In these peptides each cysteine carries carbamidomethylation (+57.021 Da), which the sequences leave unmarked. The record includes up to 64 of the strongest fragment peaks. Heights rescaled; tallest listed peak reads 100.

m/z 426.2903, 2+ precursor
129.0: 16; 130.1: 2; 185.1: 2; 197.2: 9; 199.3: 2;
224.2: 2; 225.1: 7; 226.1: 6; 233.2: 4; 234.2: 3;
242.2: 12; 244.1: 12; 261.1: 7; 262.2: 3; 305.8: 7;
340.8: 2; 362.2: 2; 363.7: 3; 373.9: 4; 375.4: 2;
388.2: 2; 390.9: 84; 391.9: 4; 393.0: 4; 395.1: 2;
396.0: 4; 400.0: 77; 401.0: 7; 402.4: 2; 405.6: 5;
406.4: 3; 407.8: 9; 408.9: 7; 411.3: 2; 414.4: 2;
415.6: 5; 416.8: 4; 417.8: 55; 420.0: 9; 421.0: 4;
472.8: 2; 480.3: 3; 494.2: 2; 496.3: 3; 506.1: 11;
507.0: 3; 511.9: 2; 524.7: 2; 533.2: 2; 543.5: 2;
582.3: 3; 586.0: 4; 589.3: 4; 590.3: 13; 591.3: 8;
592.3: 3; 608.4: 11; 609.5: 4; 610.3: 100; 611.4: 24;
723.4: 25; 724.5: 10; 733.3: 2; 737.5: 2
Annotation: y2 +PK 244.1 | y4 +GV 400.0 | y6 +PI 610.3 | y7 +L 723.4 | b2 +KL 242.2 | b6 608.4 | y1-H2O 129.0 | y5-NH3 496.3 | b2-H2O 224.2 | b2-NH3 225.1 | b6-H2O 590.3 | y4 iso1 401.0 | b6 iso1 609.5 | y6 iso1 611.4 | y7 iso1 724.5
Interpretation: KLPIGVPK 99%
Mods: none; Error: +2.4 ppm; Intensity explained: 50%; Backbone bonds with an ion: 4 of 7; Neutral mass: 850.566 Da; Residues the ladder does not order: P3-I4, G5-V6, P7-K8

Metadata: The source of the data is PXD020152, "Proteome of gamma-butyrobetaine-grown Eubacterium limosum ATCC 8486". Organism(s): Eubacterium limosum. Sample conditions: strain: ATCC 8486; genome: CP019962.1; material: cells; treatment: gamma-butyrobetaine as growth substrate; dose: 50 mM; medium: defined anaerobic low salt medium. Digestion: trypsin. Instrument: Orbitrap Fusion. Low-resolution MS/MS; allow 0.5 m/z on fragment masses.